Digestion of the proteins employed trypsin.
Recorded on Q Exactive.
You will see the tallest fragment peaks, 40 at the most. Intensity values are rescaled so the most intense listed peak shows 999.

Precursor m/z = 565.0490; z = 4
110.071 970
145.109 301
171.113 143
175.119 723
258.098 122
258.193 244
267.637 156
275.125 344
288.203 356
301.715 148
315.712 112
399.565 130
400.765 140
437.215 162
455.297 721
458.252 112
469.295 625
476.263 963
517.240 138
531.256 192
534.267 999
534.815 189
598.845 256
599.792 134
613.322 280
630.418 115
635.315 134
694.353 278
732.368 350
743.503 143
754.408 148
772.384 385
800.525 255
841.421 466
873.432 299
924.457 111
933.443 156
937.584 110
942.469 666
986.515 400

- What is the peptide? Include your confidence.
  (itraq4)-K(itraq4)NVLGHMQQGGSPTPFDR
Reliability: 0.99

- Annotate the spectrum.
  y4 534.267 | Imm-H 110.071 | y1 175.119 | b6^2 469.295 | y6 732.368 | intact tag 145.109 | b8^2 598.845 | b5 800.525 | y10^2 531.256 | b7^2 534.815 | y3 437.215 | y4^2 267.637 | y9 933.443 | b12-18^2 754.408 | int. LG 171.113 | b4 743.503 | b5^2 400.765 | y4-17 517.240 | y5 635.315 | b8^3 399.565 | b3 630.418 | b3^2 315.712 | b6 937.584

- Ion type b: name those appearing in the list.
  b3, b4, b5, b6, b7 and b8.

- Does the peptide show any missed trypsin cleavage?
  Yes, 1: after K1.

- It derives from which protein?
  ATP-dependent 6-phosphofructokinase, muscle type (Pfkm, P47857), residues 656 to 673.